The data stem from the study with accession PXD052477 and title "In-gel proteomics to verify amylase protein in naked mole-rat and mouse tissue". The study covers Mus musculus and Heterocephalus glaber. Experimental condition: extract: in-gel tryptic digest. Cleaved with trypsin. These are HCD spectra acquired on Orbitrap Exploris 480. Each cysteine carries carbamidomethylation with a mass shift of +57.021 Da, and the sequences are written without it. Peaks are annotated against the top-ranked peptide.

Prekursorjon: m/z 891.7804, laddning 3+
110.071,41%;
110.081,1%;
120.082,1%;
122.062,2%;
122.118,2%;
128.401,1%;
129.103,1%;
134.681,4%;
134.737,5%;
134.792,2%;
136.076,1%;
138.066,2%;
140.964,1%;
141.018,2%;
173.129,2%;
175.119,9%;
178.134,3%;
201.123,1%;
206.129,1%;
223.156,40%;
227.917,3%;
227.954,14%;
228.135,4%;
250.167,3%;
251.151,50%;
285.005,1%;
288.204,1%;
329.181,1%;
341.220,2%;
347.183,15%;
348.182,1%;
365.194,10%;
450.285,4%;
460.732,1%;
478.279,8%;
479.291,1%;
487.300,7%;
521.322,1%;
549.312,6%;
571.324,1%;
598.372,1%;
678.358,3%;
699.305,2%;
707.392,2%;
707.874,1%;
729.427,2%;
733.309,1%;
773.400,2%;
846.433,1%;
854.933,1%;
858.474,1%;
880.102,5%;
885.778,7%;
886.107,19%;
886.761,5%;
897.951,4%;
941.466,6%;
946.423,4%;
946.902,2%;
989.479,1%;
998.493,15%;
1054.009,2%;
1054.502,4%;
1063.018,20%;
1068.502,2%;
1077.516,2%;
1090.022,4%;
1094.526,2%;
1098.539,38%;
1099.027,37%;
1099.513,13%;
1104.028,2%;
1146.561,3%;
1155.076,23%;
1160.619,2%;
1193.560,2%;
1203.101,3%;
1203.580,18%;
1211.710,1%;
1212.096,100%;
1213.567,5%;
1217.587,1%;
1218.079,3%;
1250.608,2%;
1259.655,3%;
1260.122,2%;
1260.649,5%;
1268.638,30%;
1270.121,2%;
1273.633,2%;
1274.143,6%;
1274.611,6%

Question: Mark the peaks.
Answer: {"1212.10": "y20++", "251.15": "b2", "110.07": "imm(H)", "223.16": "a2", "1098.54": "y18++", "1268.64": "y21++", "1155.08": "y19++", "1063.02": "y17++", "886.11": "prec-NH3+++", "1203.58": "y20-NH3++", "998.49": "y16++", "347.18": "b3-H2O", "365.19": "b3", "175.12": "y1", "478.28": "b4", "487.30": "y4", "885.78": "prec-H2O+++", "941.47": "y15++", "549.31": "b5", "1054.50": "y17-NH3++", "1090.02": "y18-NH3++", "228.14": "int(LN)", "897.95": "y14++", "450.29": "a4", "678.36": "b6", "1203.10": "y20-H2O++", "1146.56": "y19-NH3++", "1160.62": "y9-NH3", "341.22": "int(LNL)", "707.39": "y11++", "729.43": "y6", "1193.56": "b20++", "1054.01": "y17-H2O++", "1260.12": "y21-NH3++", "136.08": "imm(Y)", "858.47": "y7", "989.48": "y16-H2O++", "288.20": "y2", "521.32": "a5"}

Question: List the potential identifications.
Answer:
1) HLNLAENSSYMHVYRELEQAIR, probability 99%

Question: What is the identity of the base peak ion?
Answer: mz=1212.096; ion=y20++; description=the last 20 residues (NLAENSSYMHVYRELEQAIR), charge 2+

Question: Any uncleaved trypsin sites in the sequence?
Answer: 1, namely after R15.

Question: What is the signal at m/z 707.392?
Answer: It is y11++ at m/z 707.392: the last 11 residues (HVYRELEQAIR), charge 2+.

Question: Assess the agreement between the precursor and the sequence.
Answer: By calculation the m/z is 891.7782, which means an error of +2.4 ppm.